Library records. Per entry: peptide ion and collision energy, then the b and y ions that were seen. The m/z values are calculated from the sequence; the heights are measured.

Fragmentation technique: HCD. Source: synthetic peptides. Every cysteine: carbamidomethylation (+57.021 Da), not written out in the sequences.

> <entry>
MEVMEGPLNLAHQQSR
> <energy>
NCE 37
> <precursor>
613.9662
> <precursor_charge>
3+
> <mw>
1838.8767
Ion m/z,norm. int. [%],ion
175.119,9,y1
261.090,100,b2
262.151,7,y2
328.167,5,y5++
360.159,24,b3
363.686,1,y6++
390.210,12,y3
420.228,4,y7++
477.249,9,y8++
518.268,25,y4
533.791,3,y9++
582.318,16,y10++
610.828,28,y11++
655.327,49,y5
675.350,11,y12++
726.364,64,y6
740.870,9,y13++
790.404,3,y14++
839.448,31,y7
953.491,36,y8
1066.575,10,y9
1163.628,9,y10
1220.649,12,y11
1349.692,7,y12

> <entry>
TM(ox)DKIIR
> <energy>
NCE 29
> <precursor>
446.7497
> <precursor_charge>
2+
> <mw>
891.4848
Ion m/z,norm. int. [%],ion
175.119,81,y1
249.090,14,b2
288.203,15,y2
322.708,11,y5++
396.226,44,y6++
401.287,40,y3
529.382,34,y4
605.296,8,b5
644.409,100,y5

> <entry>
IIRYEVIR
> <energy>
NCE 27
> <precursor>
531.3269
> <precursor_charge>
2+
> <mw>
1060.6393
Ion m/z,norm. int. [%],ion
175.119,100,y1
227.175,14,b2
288.203,5,y2
383.277,19,b3
387.271,33,y3
387.729,3,b6++
418.243,12,y6++
474.785,9,y7++
516.314,6,y4
675.382,36,b5
679.377,37,y5
774.451,42,b6
887.535,77,b7

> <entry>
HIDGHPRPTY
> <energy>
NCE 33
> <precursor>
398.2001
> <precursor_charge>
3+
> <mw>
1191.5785
Ion m/z,norm. int. [%],ion
182.081,12,y1
251.150,16,b2
280.632,8,b5++
283.129,5,y2
317.171,8,y5++
366.177,9,b3
380.182,14,y3
385.701,3,y6++
407.209,3,b7++
414.212,2,y7++
423.199,33,b4
455.736,1,b8++
471.725,4,y8++
506.260,2,b9++
528.267,3,y9++
536.283,9,y4
560.258,6,b5
633.336,100,y5
770.394,1,y6
827.416,2,y7
942.443,2,y8

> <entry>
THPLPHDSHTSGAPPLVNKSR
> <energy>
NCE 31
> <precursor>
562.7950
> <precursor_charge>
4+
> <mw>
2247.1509
Ion m/z,norm. int. [%],ion
175.119,3,y1
239.114,100,b2
252.648,2,y4++
262.151,3,y2
302.182,3,y5++
336.167,2,b3
390.246,3,y3
407.251,8,y7++
443.214,2,b8++
446.878,12,b13+++
449.251,4,b4
455.253,2,y13+++
455.777,82,y8++
479.229,4,b14+++
484.264,6,y14+++
491.296,1,y9++
504.289,20,y4
511.744,1,b9++
519.806,1,y10++
568.292,4,y16+++
600.643,46,y17+++
603.357,18,y5
613.846,5,y12++
634.294,3,b12++
638.338,4,y18+++
669.813,30,b13++
670.689,37,y19+++
682.376,2,y13++
716.441,6,y6
718.339,3,b14++
725.892,3,y14++
783.405,3,y15++
813.494,20,y7
823.408,3,b16++
851.935,2,y16++
900.461,28,y17++
910.547,17,y8
1038.605,2,y10
1125.637,2,y11
1226.685,1,y12
1338.619,1,b13

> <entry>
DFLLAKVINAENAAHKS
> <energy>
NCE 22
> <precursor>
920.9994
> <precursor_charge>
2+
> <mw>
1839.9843
Ion m/z,norm. int. [%],ion
106.050,1,y1
234.145,5,y2
263.103,5,b2
371.204,13,y3
376.187,18,b3
442.241,5,y4
489.271,11,b4
513.278,3,y5
560.308,16,b5
627.321,7,y6
641.349,6,y12++
676.868,7,y13++
688.403,4,b6
733.410,5,y14++
756.363,4,y7
787.471,18,b7
789.952,5,y15++
804.431,24,b15++
827.401,5,y8
863.486,19,y16++
868.478,100,b16++
900.555,13,b8
941.444,16,y9
1014.598,2,b9
1054.528,18,y10
1153.596,15,y11
1214.678,3,b11
1281.691,6,y12
1328.721,2,b12
1352.728,4,y13

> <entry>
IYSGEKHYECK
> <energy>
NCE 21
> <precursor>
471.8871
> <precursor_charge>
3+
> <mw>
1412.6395
Ion m/z,norm. int. [%],ion
147.113,1,y1
277.155,11,b2
300.128,1,y4++
307.143,2,y2
364.187,1,b3
368.658,2,y5++
408.206,1,b7++
432.705,2,y6++
436.186,1,y3
489.738,1,b8++
497.227,1,y7++
525.737,5,y8++
550.251,1,b5
554.259,1,b9++
569.253,100,y9++
599.249,2,y4
634.274,1,b10++
650.785,49,y10++
678.346,1,b6
736.308,1,y5
815.405,1,b7
864.403,1,y6
1050.467,1,y8

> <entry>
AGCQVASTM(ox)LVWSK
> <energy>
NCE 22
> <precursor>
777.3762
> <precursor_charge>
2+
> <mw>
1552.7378
Ion m/z,norm. int. [%],ion
147.113,11,y1
234.145,32,y2
289.096,13,b3
417.155,21,b4
420.224,53,y3
516.224,44,b5
587.261,22,b6
713.347,21,y12++
880.460,13,y7
967.492,43,y8
1038.529,100,y9
1134.528,25,b11
1137.597,25,y10
1265.656,12,y11
1320.608,14,b12